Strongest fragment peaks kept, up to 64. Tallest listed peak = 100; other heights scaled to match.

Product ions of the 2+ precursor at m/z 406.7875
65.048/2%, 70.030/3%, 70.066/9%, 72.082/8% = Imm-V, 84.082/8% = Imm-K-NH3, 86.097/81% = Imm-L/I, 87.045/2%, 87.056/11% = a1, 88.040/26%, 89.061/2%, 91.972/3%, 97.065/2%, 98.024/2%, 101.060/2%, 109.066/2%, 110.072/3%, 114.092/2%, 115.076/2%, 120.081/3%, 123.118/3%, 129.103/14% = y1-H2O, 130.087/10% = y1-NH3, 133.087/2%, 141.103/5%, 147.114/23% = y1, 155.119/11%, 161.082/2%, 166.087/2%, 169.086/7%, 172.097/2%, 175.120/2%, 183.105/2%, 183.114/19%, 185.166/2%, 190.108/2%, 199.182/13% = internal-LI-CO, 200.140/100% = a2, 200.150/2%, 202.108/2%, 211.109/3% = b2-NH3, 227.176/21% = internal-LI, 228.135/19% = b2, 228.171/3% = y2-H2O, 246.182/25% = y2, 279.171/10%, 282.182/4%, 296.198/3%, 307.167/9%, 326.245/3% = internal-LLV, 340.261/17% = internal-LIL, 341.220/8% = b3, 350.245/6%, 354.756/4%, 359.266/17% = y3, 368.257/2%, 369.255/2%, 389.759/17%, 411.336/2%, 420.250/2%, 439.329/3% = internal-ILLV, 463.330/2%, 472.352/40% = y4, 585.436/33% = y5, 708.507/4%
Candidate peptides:
1. NLILLVK (prob. 0.99)
Mods: none
Molecular formula: C39H73N9O9
Calculated mass: 811.5531 Da
Error: +9.0 ppm
Explained intensity: 71%
Cleavages seen: 5 of 6
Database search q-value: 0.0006
Source protein: 2'-5'-oligoadenylate synthase 3 (OAS3, Q9Y6K5)
Measured neutral mass: 811.560 Da
Order not shown by the fragments: N1-L2

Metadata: This one is from Homo sapiens. Chromatin-enriched fractions, benzonase-solubilised, GFP-Trap pull-down 1 h after UV-C (20 J/m2) or mock; on-bead trypsin digestion, C18 StageTip desalting; EASY-nLC 1000 C18 nanoLC, Q Exactive positive-mode top-7 DDA, label-free quantification in MaxQuant. Recorded for this sample: strain: U2OS Flp-In/T-REx; material: cells, chromatin-enriched fraction; treatment: UV-C irradiation; dose: 20 J/m2; time: 1 h after UV; medium: DMEM with 10% fetal bovine serum. The proteins had been digested by trypsin. Tandem mass spectra were obtained on Q Exactive by means of HCD fragmentation.